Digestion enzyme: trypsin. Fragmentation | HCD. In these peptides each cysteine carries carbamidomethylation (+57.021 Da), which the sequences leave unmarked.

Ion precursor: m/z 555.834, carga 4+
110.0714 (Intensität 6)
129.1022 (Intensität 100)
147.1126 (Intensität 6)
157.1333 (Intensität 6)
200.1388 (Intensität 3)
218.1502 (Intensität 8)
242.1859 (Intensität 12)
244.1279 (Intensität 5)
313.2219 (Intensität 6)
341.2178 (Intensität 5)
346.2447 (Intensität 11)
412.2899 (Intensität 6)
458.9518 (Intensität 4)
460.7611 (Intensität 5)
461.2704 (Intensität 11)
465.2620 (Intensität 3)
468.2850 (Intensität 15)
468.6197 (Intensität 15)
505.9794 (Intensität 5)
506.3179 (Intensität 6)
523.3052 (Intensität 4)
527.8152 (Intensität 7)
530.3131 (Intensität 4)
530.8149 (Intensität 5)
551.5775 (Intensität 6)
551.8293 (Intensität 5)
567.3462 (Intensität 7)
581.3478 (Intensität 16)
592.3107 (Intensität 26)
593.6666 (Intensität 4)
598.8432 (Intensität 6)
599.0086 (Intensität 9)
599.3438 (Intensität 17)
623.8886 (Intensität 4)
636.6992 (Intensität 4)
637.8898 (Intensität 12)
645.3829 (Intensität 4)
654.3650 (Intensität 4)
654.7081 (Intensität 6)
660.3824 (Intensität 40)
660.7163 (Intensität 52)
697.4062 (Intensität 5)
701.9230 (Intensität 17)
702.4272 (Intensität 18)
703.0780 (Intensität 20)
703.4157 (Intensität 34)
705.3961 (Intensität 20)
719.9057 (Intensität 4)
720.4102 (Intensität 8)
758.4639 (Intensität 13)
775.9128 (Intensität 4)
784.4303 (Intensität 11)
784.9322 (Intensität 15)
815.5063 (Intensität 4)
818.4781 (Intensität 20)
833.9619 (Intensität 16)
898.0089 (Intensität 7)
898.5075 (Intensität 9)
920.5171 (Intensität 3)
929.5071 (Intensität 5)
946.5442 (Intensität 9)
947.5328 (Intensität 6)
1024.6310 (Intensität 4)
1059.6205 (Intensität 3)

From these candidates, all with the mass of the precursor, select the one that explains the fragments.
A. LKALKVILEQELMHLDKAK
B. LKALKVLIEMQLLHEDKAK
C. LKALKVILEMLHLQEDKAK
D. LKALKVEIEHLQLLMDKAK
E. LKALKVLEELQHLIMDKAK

D, that is, LKALKVEIEHLQLLMDKAK.

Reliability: firm
Ions assigned:
- 110.0714: Imm-H
- 129.1022: y1-H2O+
- 147.1126: y1+
- 200.1388: y2-H2O+
- 218.1502: y2+
- 242.1859: b2+
- 244.1279: DK internal
- 313.2219: b3+
- 346.2447: y3+
- 412.2899: ALKV internal
- 461.2704: y4+
- 465.2620: y8-NH3++
- 468.2850: b12+++
- 468.6197: b12+++ M+1
- 505.9794: b13+++
- 506.3179: b13+++ M+1
- 530.3131: y9++
- 530.8149: y9++ M+1
- 551.5775: parent-NH3++++
- 551.8293: parent-NH3++++ M+1
- 581.3478: b10++
- 592.3107: y5+
- 598.8432: y10++
- 599.0086: y15+++
- 599.3438: y15+++ M+1
- 636.6992: y16+++
- 637.8898: b11++
- 654.3650: y11-H2O++
- 660.3824: y17+++
- 660.7163: y17+++ M+1
- 701.9230: b12++
- 702.4272: b12++ M+1
- 703.0780: y18+++
- 703.4157: y18+++ M+1
- 705.3961: y6+
- 719.9057: y12++
- 758.4639: b13++
- 775.9128: y13-NH3++
- 784.4303: y13++
- 784.9322: y13++ M+1
- 818.4781: y7+
- 833.9619: y14++
- 898.0089: y15++
- 898.5075: y15++ M+1
- 929.5071: y8-NH3+
- 946.5442: y8+
- 1024.6310: b9+
- 1059.6205: y9+